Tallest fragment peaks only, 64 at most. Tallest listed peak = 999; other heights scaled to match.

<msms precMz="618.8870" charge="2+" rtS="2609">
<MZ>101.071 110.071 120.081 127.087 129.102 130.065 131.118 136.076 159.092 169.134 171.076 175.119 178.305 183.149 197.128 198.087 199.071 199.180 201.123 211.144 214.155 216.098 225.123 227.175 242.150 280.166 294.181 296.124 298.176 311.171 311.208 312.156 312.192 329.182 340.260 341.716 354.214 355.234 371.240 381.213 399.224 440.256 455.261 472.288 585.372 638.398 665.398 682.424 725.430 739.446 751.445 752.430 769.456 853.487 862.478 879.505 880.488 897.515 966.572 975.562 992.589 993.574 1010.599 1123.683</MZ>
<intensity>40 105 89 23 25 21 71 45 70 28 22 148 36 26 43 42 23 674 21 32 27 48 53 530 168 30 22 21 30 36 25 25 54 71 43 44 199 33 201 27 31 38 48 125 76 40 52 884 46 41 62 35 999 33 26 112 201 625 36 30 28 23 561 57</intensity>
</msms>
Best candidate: LLLQSPLTPVR [99%]
PTMs: none
Intensity explained: 87%
Backbone bonds with an ion: 9 of 10
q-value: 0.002
Neutral mass: 1235.759 Da
Specificity: one end was not made by the enzyme
Assignments: 101.071 = imm Q, 169.134 = int. PV-CO, 175.119 = y1+, 183.149 = int. PL-CO, 197.128 = int. PV, 198.087 = int. QS-H2O, 199.180 = a2+, 211.144 = int. PL, 214.155 = int. LQ-CO, 216.098 = int. QS, 227.175 = b2+, 242.150 = int. LQ, 280.166 = int. SPL-H2O, 294.181 = int. PLT-H2O, 298.176 = int. SPL, 311.171 = int. LQS-H2O, 312.192 = int. PLT, 329.182 = int. LQS, 340.260 = b3+, 341.716 = y6++, 354.214 = y3-NH3+, 355.234 = int. LLQ, 371.240 = y3+, 399.224 = int. SPLT, 440.256 = y8-H2O++, 455.261 = y4-NH3+, 472.288 = y4+, 585.372 = y5+, 665.398 = y6-NH3+, 682.424 = y6+, 751.445 = y7-H2O+, 752.430 = y7-NH3+, 769.456 = y7+, 879.505 = y8-H2O+, 880.488 = y8-NH3+, 897.515 = y8+, 992.589 = y9-H2O+, 993.574 = y9-NH3+, 1010.599 = y9+, 1123.683 = y10+

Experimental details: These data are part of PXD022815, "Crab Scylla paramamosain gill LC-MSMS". The biological source of the sample is Scylla paramamosain. The peptides result from digestion with trypsin. Tandem mass spectra were obtained on Orbitrap Fusion Lumos by means of HCD fragmentation.